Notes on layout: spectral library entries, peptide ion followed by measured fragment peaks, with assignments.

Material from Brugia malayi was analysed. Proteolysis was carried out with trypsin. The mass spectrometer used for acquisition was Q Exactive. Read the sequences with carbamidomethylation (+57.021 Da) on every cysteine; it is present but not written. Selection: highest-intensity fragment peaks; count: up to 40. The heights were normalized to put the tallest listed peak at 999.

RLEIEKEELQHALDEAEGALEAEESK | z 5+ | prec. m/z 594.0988
102.0554 999 imm. E
110.0716 660 imm. H
120.0810 253
129.1024 566 y1-H2O+
130.0864 120 y1-NH3+
147.1128 197 y1+
155.0815 118
157.1336 138
173.0920 146 y3-H2O++
187.0713 158 internal-EG
201.0870 324 internal-EA
215.1391 205 internal-LE-CO
234.1448 471 y2+
243.1340 259 internal-LE
258.1085 123 internal-AEG
345.1766 201 y3-H2O+
363.1872 130 y3+
403.2001 229 y7++
492.2299 193 y4+
563.2666 738 y5+
568.9688 275 b14+++
569.3026 315 b14+++ M+1
611.9827 471 b15+++
635.6616 483 b16+++
641.3607 201 b5+
674.2983 187 y6-H2O+
678.6763 223 b17+++
692.3078 900 y6+
697.6827 899 b18+++
703.3747 131 b11++
721.3632 200 b19+++
738.8943 133 b12++
739.3940 138 b12++ M+1
795.4346 135 b13++
795.9351 152 b13++ M+1
805.3942 359 y7+
852.9489 216 b14++
917.4699 290 b15++
952.9871 151 b16++
1046.0210 176 b18++
ID confidence: 99%

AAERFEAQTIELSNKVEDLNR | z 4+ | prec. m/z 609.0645
101.0708 240 imm. Q
102.0548 224 imm. E
110.0710 155
115.0863 340 a2+
120.0804 195 imm. F
129.1016 590
136.0750 288
143.0805 262 b2+
175.1180 291 y1+
187.1429 383 internal-TI-CO
201.1219 126 internal-LS
215.1376 502 internal-TI
226.1170 301
243.1324 174 internal-IE
402.2434 382 y3+
493.7353 282 b9-H2O++
517.2694 253 y4+
537.7764 279 y9++
594.3184 366 y10++
600.3018 221
604.5596 210 precursor-H2O++++
604.8084 241 precursor-NH3++++
605.0594 303 precursor-NH3++++ M+1
633.2921 162
646.3117 562 y5+
649.8344 201 y11-H2O++
658.8394 999 y11++
676.3365 216 a6+
704.3314 545 b6+
715.3813 300 y12++
745.3795 600 y6+
764.8342 186
765.9047 440 y13++
775.3663 396 b7+
821.3741 129
873.4756 145 y7+
903.4260 246 b8+
986.4602 217 b9-H2O+
1004.4720 225 b9+
1074.5460 208 y9+
ID confidence: 99%

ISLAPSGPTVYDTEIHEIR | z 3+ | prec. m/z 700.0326
110.0714 168 imm. H
136.0754 92 imm. Y
155.0811 50 internal-GP
157.0967 78 internal-PS-CO
167.0811 57 internal-PS-H2O
171.1125 63 internal-PT-CO
173.1281 264 a2+
175.1186 120 y1+
181.0966 100 internal-PT-H2O
183.1124 124 b2-H2O+
185.0918 55 internal-PS
199.1076 56 internal-PT
201.1229 391 b2+
224.1022 87
238.1178 112 internal-APS-H2O
256.1284 64 internal-APS
267.1077 73 internal-HE
272.1597 122 internal-SLA
288.2019 140 y2+
296.1960 426 b3-H2O+
314.2064 168 b3+
325.1495 80
357.2485 68 a4+
380.1916 55 internal-EIH
385.2433 150 b4+
417.2435 63 y3+
521.2708 55
554.3032 125 y4+
571.9515 260
595.6292 71 y16+++
667.3862 100 y5+
765.3827 68 y13++
796.4317 56 y6+
857.4233 999 y15++
892.9412 211 y16++
897.4773 156 y7+
993.5022 68
1012.5060 128 y8+
1175.5670 360 y9+
1274.6340 61 y10+
ID confidence: 99%

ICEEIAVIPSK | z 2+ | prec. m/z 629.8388
101.0713 99
102.0553 159 imm. E
120.0811 202
129.1024 420 y1-H2O+
130.0863 259 y1-NH3+
131.1180 346
133.0430 124 imm. C(cam)
136.0758 186
147.1125 304 y1+
157.1335 155
183.1126 161
185.1649 516 internal-VI-CO
213.1595 288 internal-VI
215.1387 104
233.1280 113
234.1444 298 y2+
246.1265 109 a2+
262.0852 132 internal-CE-CO
262.1394 170
274.1216 475 b2+
290.0799 188 internal-CE
312.1550 124
314.1695 98 y3-NH3+
331.1972 999 y3+
354.1656 115
403.1636 138 b3+
419.1223 307 internal-CEE
444.2814 205 y4+
532.2065 180 b4+
573.2961 167 y10++
614.3862 190 y6+
637.2812 130
638.2839 131
702.3111 94
708.3183 94
727.4684 116 y7+
856.5137 123 y8+
985.5558 458 y9+
1011.4180 125
1145.5861 103 y10+
ID confidence: 99%

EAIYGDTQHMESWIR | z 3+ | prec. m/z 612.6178
101.0710 69 imm. Q
102.0550 140 a1+
110.0712 551 imm. H
119.0490 66
119.0813 40
136.0753 999 imm. Y
155.0810 175
157.1330 44
159.0911 138 imm. W
173.0915 334 a2+
175.1184 211 y1+
183.0758 141 b2-H2O+
193.1078 74
201.0863 306 b2+
221.0914 50 internal-YG
221.1026 81
244.1647 64
249.0972 107
249.1589 65
256.0919 39
268.1645 64
269.1055 61 internal-HM
271.1754 48 y2-NH3+
274.1180 41 internal-SW
288.2019 45 y2+
296.1595 42 b3-H2O+
336.1175 58 internal-YGD
380.1372 39
479.7300 84 y7++
508.5616 41
561.3121 127 y4+
594.2830 64 y9++
651.7955 55 y10++
680.3062 422 y11++
690.3538 133 y5+
761.8372 431 y12++
818.3791 74 y13++
818.8801 103 y13++ M+1
821.3939 229 y6+
958.4529 178 y7+
ID confidence: 99%

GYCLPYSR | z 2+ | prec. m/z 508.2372
101.0714 54
102.0553 60
116.0167 41
120.0811 35
129.1026 81
130.0863 48
133.0431 447 imm. C(cam)
136.0758 536 imm. Y
143.1180 117
147.1128 70
158.0923 49 y1-NH3+
171.1128 69
175.1190 185 y1+
183.1126 45
187.1443 50
193.0972 520 a2+
201.1236 98
215.1387 47
221.0921 88 b2+
233.1286 110
238.1189 59
245.1244 71 y2-NH3+
246.1272 270 internal-CL-CO
261.6373 43 y4++
262.1510 48 y2+
273.1188 41
274.1221 67 internal-CL
290.1135 126
381.1218 225 b3+
398.1953 83 y6++
403.1971 43
425.2131 42 y3+
504.2572 42 y4-H2O+
505.2402 80 y4-NH3+
522.2669 999 y4+
635.3510 290 y5+
646.3389 50
733.3714 120
795.3815 390 y6+
846.4553 79
ID confidence: 99%